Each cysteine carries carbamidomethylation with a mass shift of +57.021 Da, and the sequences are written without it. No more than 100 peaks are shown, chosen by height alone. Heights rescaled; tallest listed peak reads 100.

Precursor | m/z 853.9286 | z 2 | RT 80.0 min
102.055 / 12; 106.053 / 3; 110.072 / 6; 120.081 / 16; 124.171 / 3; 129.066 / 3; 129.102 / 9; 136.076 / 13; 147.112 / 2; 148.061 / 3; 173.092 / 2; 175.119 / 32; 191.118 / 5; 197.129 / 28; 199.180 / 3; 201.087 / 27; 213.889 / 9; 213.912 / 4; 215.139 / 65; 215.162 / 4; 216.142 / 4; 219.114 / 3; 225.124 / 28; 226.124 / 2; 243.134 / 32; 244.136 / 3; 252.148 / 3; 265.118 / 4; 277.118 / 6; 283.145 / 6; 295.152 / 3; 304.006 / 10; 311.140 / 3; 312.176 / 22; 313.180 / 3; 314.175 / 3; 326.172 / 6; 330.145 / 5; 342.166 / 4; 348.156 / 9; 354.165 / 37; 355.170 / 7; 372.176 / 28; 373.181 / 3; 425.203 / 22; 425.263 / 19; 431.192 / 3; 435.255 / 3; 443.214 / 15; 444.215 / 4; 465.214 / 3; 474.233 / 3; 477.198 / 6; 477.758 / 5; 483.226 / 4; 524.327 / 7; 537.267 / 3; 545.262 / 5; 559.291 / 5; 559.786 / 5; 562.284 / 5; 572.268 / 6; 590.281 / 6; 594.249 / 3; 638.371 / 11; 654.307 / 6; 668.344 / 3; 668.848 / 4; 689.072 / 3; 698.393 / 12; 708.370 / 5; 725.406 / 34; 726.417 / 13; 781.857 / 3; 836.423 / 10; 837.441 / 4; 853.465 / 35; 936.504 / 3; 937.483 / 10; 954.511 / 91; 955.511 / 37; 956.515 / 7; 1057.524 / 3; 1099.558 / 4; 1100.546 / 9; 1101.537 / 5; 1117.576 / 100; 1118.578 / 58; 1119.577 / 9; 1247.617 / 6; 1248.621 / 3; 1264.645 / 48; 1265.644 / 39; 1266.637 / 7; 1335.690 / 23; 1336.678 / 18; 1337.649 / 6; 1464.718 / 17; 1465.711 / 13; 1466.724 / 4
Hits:
* EIEAFYTQSNVLHR 0.99
PTMs: none; Molecular formula: C76H115N21O24; Precursor mass error: +0.2 ppm; Intensity explained: 80%; Backbone bonds with an ion: 11 of 13; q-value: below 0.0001; Source protein: Adenylate kinase (adk, A0AAI8MM36); Residues: 155-168; Organism: Helicobacter cinaedi; Observed mass: 1705.843 Da
Assignments:
y1 +R: 175.119
y2 +H: 312.176
y3 +L: 425.263
y4 +V: 524.327
y5 +N: 638.371
y6 +S: 725.406
y8 +TQ: 954.511
y8^2: 477.758
y9 +Y: 1117.576
y9^2: 559.291
y10 +F: 1264.645
y11 +A: 1335.690
y11^2: 668.344
y12 +E: 1464.718
b2 +EI: 243.134
b3 +E: 372.176
b4 +A: 443.214
b5 +F: 590.281
y2-17: 295.152
y8-18: 936.504
y8-17: 937.483
y9-18: 1099.558
y9-17: 1100.546
y10-17: 1247.617
b2-18: 225.124
b3-18: 354.165
b4-18: 425.203
b5-18: 572.268
a1: 102.055
a2: 215.139
a5: 562.284
int. EA-28: 173.092
int. AF-28: 191.118
int. EA: 201.087
int. AF: 219.114
int. YT: 265.118
int. FY-28: 283.145
int. FY: 311.140
int. EAF-18: 330.145
int. EAF: 348.156
int. TQSN: 431.192
int. AFYT: 483.226
Imm-H: 110.072
Imm-F: 120.081
Imm-Y: 136.076
a2 13C: 216.142
b2 13C: 244.136
y2 13C: 313.180
b3-18 13C: 355.170
b3 13C: 373.181
b4 13C: 444.215
y11^2 13C: 668.848
y8 13C: 955.511
y8 13C2: 956.515
y9 13C: 1118.578
y9 13C2: 1119.577
y10-17 13C: 1248.621
y10 13C: 1265.644
y10 13C2: 1266.637
y12 13C: 1465.711
y12 13C2: 1466.724

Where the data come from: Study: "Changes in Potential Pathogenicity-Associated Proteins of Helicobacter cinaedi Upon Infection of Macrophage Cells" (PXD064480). Sample species: Helicobacter cinaedi CCUG 18818 = ATCC BAA-847. Recorded for this sample: strain: ATCC BAA-847. Cleaved with trypsin. Measurements were performed with Q Exactive HF as the instrument.